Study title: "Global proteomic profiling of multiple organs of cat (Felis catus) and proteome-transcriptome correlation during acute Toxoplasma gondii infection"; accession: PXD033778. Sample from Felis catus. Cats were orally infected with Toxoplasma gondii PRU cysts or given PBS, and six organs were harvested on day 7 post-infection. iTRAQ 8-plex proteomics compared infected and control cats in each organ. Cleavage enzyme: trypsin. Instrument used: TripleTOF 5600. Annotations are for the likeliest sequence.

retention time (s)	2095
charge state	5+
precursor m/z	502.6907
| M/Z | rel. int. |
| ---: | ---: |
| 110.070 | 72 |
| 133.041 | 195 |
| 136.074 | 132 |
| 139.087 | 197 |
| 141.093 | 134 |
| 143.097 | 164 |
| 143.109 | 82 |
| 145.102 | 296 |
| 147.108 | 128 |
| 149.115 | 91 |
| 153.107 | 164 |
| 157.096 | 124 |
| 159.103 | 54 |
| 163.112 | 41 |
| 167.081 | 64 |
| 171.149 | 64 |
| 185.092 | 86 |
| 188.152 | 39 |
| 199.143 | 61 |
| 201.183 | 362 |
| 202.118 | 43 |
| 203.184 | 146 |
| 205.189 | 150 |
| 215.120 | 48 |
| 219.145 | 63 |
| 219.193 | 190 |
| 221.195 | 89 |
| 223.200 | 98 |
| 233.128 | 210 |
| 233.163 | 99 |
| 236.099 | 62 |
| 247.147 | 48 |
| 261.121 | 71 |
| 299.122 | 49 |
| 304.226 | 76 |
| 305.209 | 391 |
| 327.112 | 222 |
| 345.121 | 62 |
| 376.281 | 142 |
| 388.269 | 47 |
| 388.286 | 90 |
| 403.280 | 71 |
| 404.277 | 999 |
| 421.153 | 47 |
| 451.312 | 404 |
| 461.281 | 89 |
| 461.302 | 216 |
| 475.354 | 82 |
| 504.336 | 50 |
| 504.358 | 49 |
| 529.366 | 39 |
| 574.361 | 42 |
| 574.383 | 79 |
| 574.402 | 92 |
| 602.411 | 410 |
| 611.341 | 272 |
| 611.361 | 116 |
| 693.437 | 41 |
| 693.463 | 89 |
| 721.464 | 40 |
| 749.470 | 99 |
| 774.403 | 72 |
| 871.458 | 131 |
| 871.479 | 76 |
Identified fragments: 451.312 is y1, 611.341 is y2, 774.403 is y3, 871.458 is y4, 404.277 is b1, 602.411 is b3, 749.470 is b4, 376.281 is a1, 475.354 is a2, 345.121 is int(PSC[+57.0215]), 133.041 is imm C(cam), 136.074 is imm Y, 305.209 is tag ion
Top hit: [+304.2054]-VVVFIK[+304.2054]PSC[+57.0215]PYC[+57.0215]K[+304.2054] [confident, 99%]
Formula: C95[13C]21H189N26[15N]3O27S2
Matched intensity: 40%
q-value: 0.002
Protein's organism: Felis catus
Observed mass: 2508.417 Da
Residues whose order the peaks leave open: I5-C9